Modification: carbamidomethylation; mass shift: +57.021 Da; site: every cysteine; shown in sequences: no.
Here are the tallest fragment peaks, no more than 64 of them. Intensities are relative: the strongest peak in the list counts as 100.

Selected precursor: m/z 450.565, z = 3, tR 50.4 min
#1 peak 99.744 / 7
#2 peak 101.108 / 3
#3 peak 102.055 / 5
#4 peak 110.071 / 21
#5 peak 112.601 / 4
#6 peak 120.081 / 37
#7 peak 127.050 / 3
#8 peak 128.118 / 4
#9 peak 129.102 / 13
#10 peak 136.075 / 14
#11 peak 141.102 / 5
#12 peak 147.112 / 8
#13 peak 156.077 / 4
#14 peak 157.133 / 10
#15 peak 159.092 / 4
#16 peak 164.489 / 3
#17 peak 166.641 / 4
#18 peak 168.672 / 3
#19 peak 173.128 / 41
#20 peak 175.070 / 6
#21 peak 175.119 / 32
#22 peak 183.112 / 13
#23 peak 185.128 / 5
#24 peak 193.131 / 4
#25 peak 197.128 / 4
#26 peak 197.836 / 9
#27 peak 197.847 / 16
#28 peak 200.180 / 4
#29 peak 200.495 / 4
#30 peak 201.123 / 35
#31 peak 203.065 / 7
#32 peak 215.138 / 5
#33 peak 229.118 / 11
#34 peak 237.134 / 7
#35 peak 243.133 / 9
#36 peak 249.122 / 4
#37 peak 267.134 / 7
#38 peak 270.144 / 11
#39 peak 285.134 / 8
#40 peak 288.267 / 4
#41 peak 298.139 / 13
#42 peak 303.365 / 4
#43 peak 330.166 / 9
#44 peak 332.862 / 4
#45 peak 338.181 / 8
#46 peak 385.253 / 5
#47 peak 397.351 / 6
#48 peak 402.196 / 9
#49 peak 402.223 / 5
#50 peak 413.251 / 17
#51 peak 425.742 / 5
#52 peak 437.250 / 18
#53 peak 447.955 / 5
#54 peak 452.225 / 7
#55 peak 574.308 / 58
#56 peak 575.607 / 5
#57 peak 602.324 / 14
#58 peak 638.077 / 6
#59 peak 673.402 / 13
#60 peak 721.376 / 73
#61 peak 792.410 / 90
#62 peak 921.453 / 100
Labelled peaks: E immonium 102.055, H immonium 110.071, F immonium 120.081, Y immonium 136.075, int. DS-CO 175.070, y1 175.119, a2 201.123, int. DS 203.065, int. LE-CO 215.138, b2 229.118, int. HV 237.134, int. LE 243.133, int. FH 285.134, b3-H2O 298.139, int. SLE 330.166, y2 338.181, y3 437.250, y7-H2O++ 452.225, y4 574.308, y5 721.376, y6 792.410, y7 921.453
Rank 1: IDSLEAFHVYR, 99%
Elemental formula: C62H92N16O18 | Calculated mass: 1348.6776 Da | Backbone bonds with an ion: 8 of 10 | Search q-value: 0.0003 | Species: Schistosoma mansoni | Observed mass: 1348.673 Da | Order not fixed by the main ion series: I1-D2, S3-L4

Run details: Origin (species): Schistosoma mansoni. Dissected worm fragments were sonicated, denatured with RapiGest, reduced, alkylated and trypsin-digested; 700 ng of peptides per run were separated over a 90 min gradient on a Q Exactive HF in positive mode with Top16 DDA. Recorded for this sample: material: esophageal fragment of adult worm; time: adult, 45 days after mouse infection. Protease: trypsin. The measurements were made on Q Exactive HF.